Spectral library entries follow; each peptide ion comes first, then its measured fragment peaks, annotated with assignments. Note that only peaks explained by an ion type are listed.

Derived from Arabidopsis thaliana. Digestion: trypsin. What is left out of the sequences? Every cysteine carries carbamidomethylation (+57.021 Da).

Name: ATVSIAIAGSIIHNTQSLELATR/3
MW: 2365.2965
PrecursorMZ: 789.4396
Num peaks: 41
145.097 3 a2
175.120 4 y1
185.129 4 int IA
187.108 3 int VS
201.124 6 int TV
252.110 2 int HN
254.150 15 b3-H2O
272.160 7 b3
276.166 2 y2
313.189 2 int AIAG
341.182 19 b4-H2O
347.204 4 y3
359.189 10 b4
371.229 5 int VSIA
385.243 2 int SIAI
454.267 7 b5-H2O
460.287 6 y4
525.303 7 b6-H2O
543.313 2 b6
589.333 5 y5
626.819 4 y11-NH3(2+)
635.332 21 y11(2+)
691.875 7 y12(2+)
702.420 3 y6
791.932 4 y14(2+)
811.934 9 y15-NH3(2+)
820.441 46 y15(2+)
847.442 4 y16-NH3(2+)
855.962 54 y16(2+)
912.501 51 y17(2+)
917.502 6 y8
939.517 8 y18-NH3(2+)
948.021 100 y18(2+)
1004.564 19 y19(2+)
1018.548 11 y9
1039.566 3 y20-NH3(2+)
1048.079 46 y20(2+)
1097.608 8 y21(2+)
1132.594 32 y10
1269.647 47 y11
1382.749 17 y12
Confidence: confident